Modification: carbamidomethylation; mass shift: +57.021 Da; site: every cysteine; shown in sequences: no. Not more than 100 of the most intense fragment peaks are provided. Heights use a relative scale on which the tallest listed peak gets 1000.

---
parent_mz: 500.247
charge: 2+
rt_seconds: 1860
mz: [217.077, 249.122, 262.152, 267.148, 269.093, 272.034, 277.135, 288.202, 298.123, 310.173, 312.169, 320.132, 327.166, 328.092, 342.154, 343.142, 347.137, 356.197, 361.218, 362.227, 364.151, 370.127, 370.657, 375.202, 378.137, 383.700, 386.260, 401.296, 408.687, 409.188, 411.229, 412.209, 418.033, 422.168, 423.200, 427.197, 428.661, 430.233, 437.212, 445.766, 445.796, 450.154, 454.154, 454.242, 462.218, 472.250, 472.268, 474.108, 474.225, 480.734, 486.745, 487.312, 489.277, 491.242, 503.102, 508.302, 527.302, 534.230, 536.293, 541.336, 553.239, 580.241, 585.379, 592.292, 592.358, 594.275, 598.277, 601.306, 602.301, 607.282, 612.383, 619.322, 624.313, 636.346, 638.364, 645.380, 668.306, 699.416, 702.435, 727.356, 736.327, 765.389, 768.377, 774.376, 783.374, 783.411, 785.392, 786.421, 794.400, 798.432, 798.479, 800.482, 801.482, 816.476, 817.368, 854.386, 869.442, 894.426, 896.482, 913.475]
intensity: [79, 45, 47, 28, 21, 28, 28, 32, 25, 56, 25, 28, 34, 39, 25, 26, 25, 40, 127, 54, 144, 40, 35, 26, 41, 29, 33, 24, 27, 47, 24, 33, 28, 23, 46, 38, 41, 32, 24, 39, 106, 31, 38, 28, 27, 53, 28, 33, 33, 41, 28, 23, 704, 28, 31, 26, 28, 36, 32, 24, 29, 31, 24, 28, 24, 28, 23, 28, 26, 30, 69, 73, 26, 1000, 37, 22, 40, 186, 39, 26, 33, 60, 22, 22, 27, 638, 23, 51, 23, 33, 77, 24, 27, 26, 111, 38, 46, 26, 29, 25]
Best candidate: SEFFQVSR (prob. 99%)
PTMs: none; Formula: C45H66N12O14; Theoretical neutral mass: 998.4821 Da; Explained intensity: 49%; Protein: Cell division protein FtsX (ftsX, A0A0H3C8Q6); Organism: Caulobacter vibrioides; Observed mass: 998.479 Da; Residues whose order the peaks leave open: S1-E2, S7-R8
Fragment ions: 262.152: y2; 361.218: y3; 364.151: b3; 375.202: int(FQV); 383.700: y6-NH3(2+); 423.200: int(FFQ); 472.250: y4-NH3; 489.277: y4; 491.242: prec-H2O(2+); 619.322: y5-NH3; 636.346: y5; 765.389: y6-H2O; 783.411: y6

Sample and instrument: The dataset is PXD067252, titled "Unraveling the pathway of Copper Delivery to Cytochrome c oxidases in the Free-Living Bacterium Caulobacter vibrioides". Sample source (organism): Caulobacter vibrioides NA1000. Experimental condition: strain: NA1000; material: whole cells. Cleaved with trypsin. Measured on timsTOF Pro.